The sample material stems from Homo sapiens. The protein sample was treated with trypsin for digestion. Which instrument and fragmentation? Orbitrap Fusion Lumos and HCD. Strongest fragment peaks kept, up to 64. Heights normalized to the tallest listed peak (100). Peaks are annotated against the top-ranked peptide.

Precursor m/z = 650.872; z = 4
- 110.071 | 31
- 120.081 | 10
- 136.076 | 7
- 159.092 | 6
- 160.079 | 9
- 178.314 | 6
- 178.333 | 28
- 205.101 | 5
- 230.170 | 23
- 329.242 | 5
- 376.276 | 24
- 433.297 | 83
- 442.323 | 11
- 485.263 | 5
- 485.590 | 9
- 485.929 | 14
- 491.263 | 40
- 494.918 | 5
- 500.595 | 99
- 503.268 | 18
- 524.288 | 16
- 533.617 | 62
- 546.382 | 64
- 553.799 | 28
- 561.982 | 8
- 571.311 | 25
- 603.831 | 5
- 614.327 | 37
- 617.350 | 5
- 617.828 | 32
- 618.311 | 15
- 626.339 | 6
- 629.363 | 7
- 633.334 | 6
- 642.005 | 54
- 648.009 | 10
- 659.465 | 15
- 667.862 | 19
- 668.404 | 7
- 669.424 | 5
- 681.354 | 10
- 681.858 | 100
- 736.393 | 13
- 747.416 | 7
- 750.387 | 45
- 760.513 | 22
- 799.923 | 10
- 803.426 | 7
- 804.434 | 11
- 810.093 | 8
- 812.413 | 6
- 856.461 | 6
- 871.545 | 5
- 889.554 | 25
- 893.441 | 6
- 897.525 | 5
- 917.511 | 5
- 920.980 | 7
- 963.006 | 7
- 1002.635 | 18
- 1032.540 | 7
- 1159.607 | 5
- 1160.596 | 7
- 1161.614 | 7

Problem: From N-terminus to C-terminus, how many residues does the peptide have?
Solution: 17 residues.

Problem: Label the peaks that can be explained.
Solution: 376.276 [y1 +K[TMT6plex]], 433.297 [y2 +G], 546.382 [y3 +I], 659.465 [y4 +L], 760.513 [y5 +T], 889.554 [y6 +E], 1002.635 [y7 +I], 503.268 [b3 +[TMT6plex]-GTN[Deamidated]], 553.799 [b6++ +DMK[TMT6plex]], 617.828 [b7++ +Q], 681.858 [b8++ +Q], 750.387 [b9++ +H], 500.595 [b9+++], 799.923 [b10++ +V], 533.617 [b10+++], 856.461 [b11++ +I], 571.311 [b11+++], 920.980 [b12++ +E], 614.327 [b12+++], 648.009 [b13+++ +T], 871.545 [y6-H2O], 110.071 [H immonium], 230.170 [cleaved tag]

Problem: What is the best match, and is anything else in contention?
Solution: [TMT6plex]-GTN[Deamidated]DMK[TMT6plex]QQHVIETLIGK[TMT6plex] (0.95)

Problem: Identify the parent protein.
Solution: T-complex protein 1 subunit epsilon (CCT5, P48643), residues 497 to 513.